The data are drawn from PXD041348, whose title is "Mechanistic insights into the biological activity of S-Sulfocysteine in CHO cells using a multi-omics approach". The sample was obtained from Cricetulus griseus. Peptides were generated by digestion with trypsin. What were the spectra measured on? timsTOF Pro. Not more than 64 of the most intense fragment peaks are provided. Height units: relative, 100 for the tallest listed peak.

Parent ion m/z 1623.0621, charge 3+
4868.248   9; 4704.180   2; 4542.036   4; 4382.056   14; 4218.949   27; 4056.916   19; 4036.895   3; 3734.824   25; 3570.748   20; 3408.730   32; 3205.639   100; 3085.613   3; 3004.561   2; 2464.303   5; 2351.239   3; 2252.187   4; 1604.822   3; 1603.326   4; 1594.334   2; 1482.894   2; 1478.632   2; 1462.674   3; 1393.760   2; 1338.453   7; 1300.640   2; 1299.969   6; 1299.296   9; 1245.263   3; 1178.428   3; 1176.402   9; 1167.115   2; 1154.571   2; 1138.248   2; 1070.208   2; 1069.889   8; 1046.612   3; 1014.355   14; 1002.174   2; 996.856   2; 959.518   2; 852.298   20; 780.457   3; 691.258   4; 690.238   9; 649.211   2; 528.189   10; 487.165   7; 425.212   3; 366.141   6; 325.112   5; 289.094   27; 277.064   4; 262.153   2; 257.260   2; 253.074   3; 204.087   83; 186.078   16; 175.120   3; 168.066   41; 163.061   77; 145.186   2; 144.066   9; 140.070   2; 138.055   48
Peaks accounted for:
m/z 138.055: oxonium HexNAc fragment
m/z 144.066: oxonium HexNAc fragment
m/z 168.066: oxonium HexNAc-2H2O
m/z 175.120: y1
m/z 186.078: oxonium HexNAc-H2O
m/z 204.087: oxonium HexNAc
m/z 262.153: y2
m/z 366.141: oxonium HexHexNAc
m/z 425.212: y3
m/z 528.189: oxonium Hex2HexNAc
m/z 780.457: b4
m/z 1393.760: b9
m/z 1603.326: Y1²⁺
m/z 2252.187: b17
m/z 2351.239: b18
m/z 2464.303: b19
m/z 3205.639: Y1
m/z 3408.730: Y2
m/z 3570.748: Y3
Suggested sequence: [TMTpro]-FQISPQLQFSPEEVLGM[Oxidation]VLN[Glycan:HexNAc2Hex9]YSR
Certainty: 90%
Could also be: none
Formula: C200[13C]7H329N33[15N]2O95S
Mass error: -4.9 ppm
Share of listed intensity explained: 52%
Cleavages seen: 8 of 22
Measured neutral mass: 4866.164 Da
Stretches of unproven order: F1-S4, P5-F9, S10-M17